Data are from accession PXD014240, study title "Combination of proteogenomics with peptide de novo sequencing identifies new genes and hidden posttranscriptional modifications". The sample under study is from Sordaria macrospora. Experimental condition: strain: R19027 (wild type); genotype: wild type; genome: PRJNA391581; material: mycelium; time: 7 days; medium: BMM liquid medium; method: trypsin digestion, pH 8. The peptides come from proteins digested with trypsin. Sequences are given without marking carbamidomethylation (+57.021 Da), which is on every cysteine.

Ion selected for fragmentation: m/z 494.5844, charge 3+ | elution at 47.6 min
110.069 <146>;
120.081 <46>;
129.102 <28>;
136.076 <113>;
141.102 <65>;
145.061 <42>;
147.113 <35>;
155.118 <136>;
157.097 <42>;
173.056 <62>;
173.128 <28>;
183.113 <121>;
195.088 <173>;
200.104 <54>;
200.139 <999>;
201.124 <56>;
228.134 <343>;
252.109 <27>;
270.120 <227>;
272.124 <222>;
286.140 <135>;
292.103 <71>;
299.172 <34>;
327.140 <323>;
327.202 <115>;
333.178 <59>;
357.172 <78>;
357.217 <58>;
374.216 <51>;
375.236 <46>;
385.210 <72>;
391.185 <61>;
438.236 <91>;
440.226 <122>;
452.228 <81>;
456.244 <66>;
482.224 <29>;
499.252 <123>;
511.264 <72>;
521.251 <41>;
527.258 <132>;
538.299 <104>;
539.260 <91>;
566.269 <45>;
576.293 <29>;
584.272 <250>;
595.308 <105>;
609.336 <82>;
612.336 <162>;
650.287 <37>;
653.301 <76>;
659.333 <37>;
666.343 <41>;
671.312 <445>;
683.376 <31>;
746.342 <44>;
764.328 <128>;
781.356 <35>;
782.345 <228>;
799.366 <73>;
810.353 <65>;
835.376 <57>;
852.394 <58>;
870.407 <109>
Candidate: NIVGDLAQSGSIGHN (prob. 99%)
Mods: none | Theoretical neutral mass: 1480.7270 Da | Precursor error: +2.9 ppm | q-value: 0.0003 | Protein match: Uncharacterized protein (SMACR_00508, A0A8S9A3A0) | Protein positions: 82-96 | Protein's organism: Sordaria macrospora | Precursor neutral mass: 1480.731 Da | Order not fixed by the main ion series: N1-I2, G4-D5, S9-G10, H14-N15
Assigned peaks:
| m/z | ion |
|---|---|
| 270.120 | y2 |
| 327.140 | y3 |
| 440.226 | y4 |
| 527.258 | y5 |
| 671.312 | y7 |
| 799.366 | y8 |
| 870.407 | y9 |
| 228.134 | b2 |
| 327.202 | b3 |
| 499.252 | b5 |
| 612.336 | b6 |
| 683.376 | b7 |
| 252.109 | y2-H2O |
| 566.269 | y6-H2O |
| 653.301 | y7-H2O |
| 781.356 | y8-H2O |
| 782.345 | y8-NH3 |
| 391.185 | y8-H2O 2+ |
| 852.394 | y9-H2O |
| 482.224 | b5-NH3 |
| 595.308 | b6-NH3 |
| 666.343 | b7-NH3 |
| 200.139 | a2 |
| 129.102 | int(VG-CO) |
| 145.061 | int(SG) |
| 157.097 | int(VG) |
| 173.056 | int(GD) |
| 173.128 | int(SI-CO) |
| 183.113 | int(SI-H2O) |
| 195.088 | int(GH) |
| 200.104 | int(AQ) |
| 201.124 | int(SI) |
| 272.124 | int(VGD) |
| 286.140 | int(GDL) |
| 385.210 | int(IVGD) |
| 110.069 | immonium H |